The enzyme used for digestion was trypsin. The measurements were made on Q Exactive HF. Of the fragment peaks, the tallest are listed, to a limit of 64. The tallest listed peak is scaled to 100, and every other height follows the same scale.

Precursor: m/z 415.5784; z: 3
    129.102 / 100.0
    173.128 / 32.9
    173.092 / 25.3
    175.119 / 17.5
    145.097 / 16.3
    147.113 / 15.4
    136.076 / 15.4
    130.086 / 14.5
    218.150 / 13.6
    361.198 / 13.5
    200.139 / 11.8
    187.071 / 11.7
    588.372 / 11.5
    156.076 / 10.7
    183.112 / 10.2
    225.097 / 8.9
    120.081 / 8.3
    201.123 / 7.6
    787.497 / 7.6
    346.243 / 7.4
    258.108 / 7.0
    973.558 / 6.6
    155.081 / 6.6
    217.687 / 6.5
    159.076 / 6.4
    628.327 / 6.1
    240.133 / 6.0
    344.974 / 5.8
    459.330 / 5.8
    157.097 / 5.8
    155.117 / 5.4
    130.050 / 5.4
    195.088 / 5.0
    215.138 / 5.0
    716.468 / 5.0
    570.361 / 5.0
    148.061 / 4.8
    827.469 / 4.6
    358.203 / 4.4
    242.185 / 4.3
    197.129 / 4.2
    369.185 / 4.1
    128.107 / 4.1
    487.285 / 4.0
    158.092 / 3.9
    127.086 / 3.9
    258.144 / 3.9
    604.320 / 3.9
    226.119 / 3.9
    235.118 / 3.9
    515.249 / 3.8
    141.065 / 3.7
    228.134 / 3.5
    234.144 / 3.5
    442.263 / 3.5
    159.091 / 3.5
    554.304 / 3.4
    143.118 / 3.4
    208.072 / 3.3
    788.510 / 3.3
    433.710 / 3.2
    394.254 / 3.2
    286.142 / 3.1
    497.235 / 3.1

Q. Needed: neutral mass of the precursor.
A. By the relation M = (m/z − 1.00728) × 3, M is 1243.713 Da.

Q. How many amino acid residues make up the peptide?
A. It contains 12 residues.

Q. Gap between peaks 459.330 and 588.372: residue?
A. Delta = 129.042; match: glutamate (E) (residue mass 129.043).

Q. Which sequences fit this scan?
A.
1. ATVGEAKELKAK (prob. 99%)

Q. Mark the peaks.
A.
129.102 y1-H2O
130.086 y1-NH3
145.097 a2
147.113 y1
155.081 b2-H2O
173.092 b2
200.139 y2-H2O
201.123 y2-NH3
218.150 y2
240.133 internal-TVG-H2O
258.108 internal-GEA
258.144 internal-TVG
346.243 y3
394.254 y7 2+
442.263 internal-AKEL
459.330 y4
487.285 y9 2+
570.361 y5-H2O
588.372 y5
716.468 y6
787.497 y7
973.558 y9